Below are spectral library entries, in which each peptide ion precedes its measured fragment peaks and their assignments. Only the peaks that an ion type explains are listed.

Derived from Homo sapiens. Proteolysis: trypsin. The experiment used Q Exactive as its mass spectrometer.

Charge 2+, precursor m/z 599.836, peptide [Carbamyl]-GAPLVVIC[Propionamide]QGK
70.066 0.93 "imm(P)"
72.081 0.25 "imm(V)"
84.045 0.06 "imm(Q-NH3)"
84.081 0.20 "imm(K-NH3)"
86.097 1.00 "imm(L/I)"
101.035 0.07 "b1"
101.071 0.08 "imm(Q)"
129.102 0.20 "y1-H2O"
130.086 0.07 "y1-NH3"
147.113 0.14 "y1"
172.071 0.06 "b2"
204.134 0.05 "y2"
269.124 0.29 "b3"
310.212 0.20 "internal-PLV"
332.191 0.09 "y3"
354.212 0.07 "a4"
382.208 0.21 "b4"
409.281 0.07 "internal-PLVV"
481.272 0.09 "b5"
506.238 0.23 "y4"
619.322 0.30 "y5"
718.389 0.29 "y6"
817.461 0.21 "y7"
1027.593 0.10 "y9"
Estimated confidence: 85%

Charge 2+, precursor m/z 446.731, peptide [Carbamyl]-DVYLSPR
72.081 0.79 "imm(V)"
86.097 1.00 "imm(L/I)"
112.087 0.04 "imm(R-NH3)"
136.075 0.52 "imm(Y)"
159.040 0.05 "b1"
175.119 0.22 "y1"
255.145 0.06 "y2-NH3"
258.108 0.11 "b2"
272.172 0.25 "y2"
359.203 0.14 "y3"
472.287 0.22 "y4"
635.349 0.29 "y5"
Estimated confidence: 85%

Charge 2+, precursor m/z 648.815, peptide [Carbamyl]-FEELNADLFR
84.045 0.06 "imm(E-H2O)"
86.097 1.00 "imm(L/I)"
102.055 0.21 "imm(E)"
120.081 1.00 "imm(F)"
163.086 0.97 "a1"
175.119 0.32 "y1"
186.088 0.04 "internal-NA"
191.081 0.87 "b1"
215.139 0.03 "internal-EL-CO"
228.134 0.03 "internal-LN"
231.097 0.03 "internal-EE-CO"
241.081 0.06 "internal-EE-H2O"
243.133 0.03 "internal-EL"
259.092 0.27 "internal-EE"
300.155 0.02 "internal-ADL"
301.113 0.02 "internal-NAD"
305.160 0.03 "y2-NH3"
320.124 0.29 "b2"
322.187 0.14 "y2"
435.271 0.28 "y3"
449.165 0.18 "b3"
550.298 0.18 "y4"
621.336 0.23 "y5"
718.353 0.01 "y6-NH3"
735.376 0.42 "y6"
848.457 0.13 "y7"
977.502 0.03 "y8"
Estimated confidence: 90%